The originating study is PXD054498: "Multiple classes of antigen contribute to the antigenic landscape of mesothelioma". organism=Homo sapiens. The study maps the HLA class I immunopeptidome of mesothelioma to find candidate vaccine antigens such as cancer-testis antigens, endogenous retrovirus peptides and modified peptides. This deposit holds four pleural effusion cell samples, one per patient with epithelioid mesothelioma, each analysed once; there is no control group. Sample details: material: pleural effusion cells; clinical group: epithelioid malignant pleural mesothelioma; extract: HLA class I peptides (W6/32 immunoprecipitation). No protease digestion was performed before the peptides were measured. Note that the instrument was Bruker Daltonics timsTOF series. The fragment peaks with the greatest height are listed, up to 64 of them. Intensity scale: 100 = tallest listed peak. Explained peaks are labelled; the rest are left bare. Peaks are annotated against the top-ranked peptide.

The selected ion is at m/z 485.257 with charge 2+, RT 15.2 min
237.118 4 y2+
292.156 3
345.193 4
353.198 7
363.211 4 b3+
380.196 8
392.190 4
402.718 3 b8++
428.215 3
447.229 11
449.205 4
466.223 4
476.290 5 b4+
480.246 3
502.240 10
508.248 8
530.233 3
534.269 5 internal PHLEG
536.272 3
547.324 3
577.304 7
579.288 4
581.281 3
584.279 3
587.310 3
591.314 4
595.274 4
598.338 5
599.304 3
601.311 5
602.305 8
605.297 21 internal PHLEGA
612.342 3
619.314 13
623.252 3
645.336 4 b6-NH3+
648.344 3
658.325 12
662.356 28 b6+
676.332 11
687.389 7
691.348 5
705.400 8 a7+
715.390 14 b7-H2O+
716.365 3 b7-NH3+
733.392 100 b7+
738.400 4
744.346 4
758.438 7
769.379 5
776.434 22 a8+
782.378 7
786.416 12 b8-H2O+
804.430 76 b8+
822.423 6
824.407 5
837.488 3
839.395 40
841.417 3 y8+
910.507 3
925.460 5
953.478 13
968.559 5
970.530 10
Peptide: KPHLEGAAF, 0.99
Mods: none
Matched intensity: 51%
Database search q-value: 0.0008
Protein's organism: Homo sapiens